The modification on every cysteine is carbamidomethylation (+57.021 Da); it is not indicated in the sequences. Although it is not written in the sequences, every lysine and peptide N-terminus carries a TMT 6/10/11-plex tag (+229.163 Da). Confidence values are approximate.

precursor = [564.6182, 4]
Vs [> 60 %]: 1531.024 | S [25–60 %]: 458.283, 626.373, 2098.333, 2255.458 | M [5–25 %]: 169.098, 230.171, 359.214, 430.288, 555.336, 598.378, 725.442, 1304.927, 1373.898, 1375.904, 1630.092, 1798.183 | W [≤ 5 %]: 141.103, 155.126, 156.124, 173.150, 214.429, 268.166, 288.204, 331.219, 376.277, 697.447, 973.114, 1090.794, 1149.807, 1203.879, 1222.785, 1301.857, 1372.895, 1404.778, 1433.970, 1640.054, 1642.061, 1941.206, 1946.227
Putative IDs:
#1 EVPAVPETLKKK, probability 99%
Modified residues: only the fixed ones
Theoretical neutral mass: 2254.4436 Da
Cleavages seen: 10 of 11
From protein: Large ribosomal subunit protein uL30 (RPL7, P18124)
Position in protein: 10-21
Protein's organism: Homo sapiens
Precursor neutral mass: 2254.444 Da
Residues whose order the peaks leave open: none
Interpreted peaks: [(1531.024, "y7+"), (2255.458, "precursor+"), (626.373, "b4+"), (458.283, "b2+"), (359.214, "b1+"), (230.171, "cleaved tag"), (1304.927, "y5+"), (1798.183, "y10+"), (725.442, "b5+"), (169.098, "internal PA"), (598.378, "a4+"), (555.336, "b3+"), (430.288, "a2+"), (1630.092, "y8+"), (1433.970, "y6+"), (376.277, "y1+"), (697.447, "a5+"), (331.219, "a1+"), (268.166, "internal VPA"), (1203.879, "y4+"), (1090.794, "y3+"), (141.103, "internal PA-CO")]

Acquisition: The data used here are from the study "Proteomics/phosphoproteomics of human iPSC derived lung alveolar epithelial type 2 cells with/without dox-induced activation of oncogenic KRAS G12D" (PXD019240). Origin (species): Homo sapiens. Recorded for this sample: strain: iPSC line with NKX2-1 GFP and SFTPC tdTomato reporters; material: iPSC-derived alveolar epithelial type 2 cells; genotype: doxycycline-inducible KRAS G12D in AAVS1; extract: whole proteome; tmt mix: doxycycline vs vehicle. Protein digestion was performed with trypsin. Acquisition was done on Q Exactive HF-X. Processing: isotope clusters collapsed and converted to charge 1; other peaks left as measured.